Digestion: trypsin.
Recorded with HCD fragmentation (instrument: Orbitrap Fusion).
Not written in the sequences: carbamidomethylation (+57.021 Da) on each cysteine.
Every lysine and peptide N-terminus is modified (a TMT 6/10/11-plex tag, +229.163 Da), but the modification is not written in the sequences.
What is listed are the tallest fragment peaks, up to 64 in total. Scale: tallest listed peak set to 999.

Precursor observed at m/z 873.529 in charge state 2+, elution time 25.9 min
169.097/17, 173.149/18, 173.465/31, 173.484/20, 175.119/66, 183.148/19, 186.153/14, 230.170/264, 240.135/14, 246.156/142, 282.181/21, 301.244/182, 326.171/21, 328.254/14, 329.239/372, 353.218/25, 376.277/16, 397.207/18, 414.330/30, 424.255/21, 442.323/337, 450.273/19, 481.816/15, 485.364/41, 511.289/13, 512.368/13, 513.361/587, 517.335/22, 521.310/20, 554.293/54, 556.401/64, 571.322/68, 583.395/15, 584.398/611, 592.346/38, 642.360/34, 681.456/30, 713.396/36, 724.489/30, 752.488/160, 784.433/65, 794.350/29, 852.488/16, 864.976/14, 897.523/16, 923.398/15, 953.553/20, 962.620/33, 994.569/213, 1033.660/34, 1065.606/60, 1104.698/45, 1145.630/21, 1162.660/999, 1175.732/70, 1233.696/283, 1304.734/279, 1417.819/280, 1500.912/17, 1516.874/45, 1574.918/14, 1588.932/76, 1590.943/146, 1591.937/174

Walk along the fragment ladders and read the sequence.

The precursor, m/z 873.529 with charge state 2+, has neutral mass 1745.043 Da.

The y series goes from the C-terminus, and its starting value is water plus a proton (19.018):
y1 175.119: +156.101 = R
y2 246.156: +71.037 = A
y? 571.322: +325.166 = an open gap
y? 642.360: +71.038 = A
y? 713.396: +71.036 = A
y? 784.433: +71.037 = A
y? 897.523: +113.090 = L/I
y? 994.569: +97.046 = P
y? 1065.606: +71.037 = A
y? 1162.660: +97.054 = P
y? 1233.696: +71.036 = A
y? 1304.734: +71.038 = A
y? 1417.819: +113.085 = L/I
The whole peptide (MH+) lies 328.23 above the last y ion, matching V with the terminal +229.16

b ions, from the N-terminus, starting at a proton (1.007):
b1 329.239: +328.232 = V with the terminal +229.16
b2 442.323: +113.084 = L/I
b3 513.361: +71.038 = A
b4 584.398: +71.037 = A
b5 681.456: +97.058 = P
b6 752.488: +71.032 = A
b8 962.620: +210.132 = a mass that would fit L/I + P
b9 1033.660: +71.040 = A
b10 1104.698: +71.038 = A
b11 1175.732: +71.034 = A
b? 1500.912: +325.180 = an open gap
Gap from the last b ion to MH+ - H2O: 227.13 = a mass that would fit A + R, or L/I + N, or Q + V

Together the steps give VLAAPAPLAAA{325.180}AR, with each open stretch written as its mass. L = Leu or Ile.

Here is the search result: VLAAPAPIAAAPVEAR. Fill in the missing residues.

- PVE: calculated 325.164, observed 325.180
Its calculated mass is 1745.040 Da, and the precursor gives 1745.043.

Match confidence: 0.99
Identified fragments: int. AP 169.097, y1 175.119, tag ion 230.170, int. AAP 240.135, y2 246.156, int. API 282.181, a1 301.244, int. PVE 326.171, b1 329.239, int. LAAP 353.218, int. APVE 397.207, a2 414.330, int. PIAAA 424.255, b2 442.323, int. PAPIA 450.273, a3 485.364, b3 513.361, int. PAPIAA 521.310, y5-17 554.293, a4 556.401, y5 571.322, b4 584.398, y6 642.360, b5 681.456, y7 713.396, a6 724.489, b6 752.488, y8 784.433, y9 897.523, b8 962.620, y10 994.569, b9 1033.660, y11 1065.606, b10 1104.698, y12-17 1145.630, y12 1162.660, b11 1175.732, y13 1233.696, y14 1304.734, y15 1417.819, b14 1500.912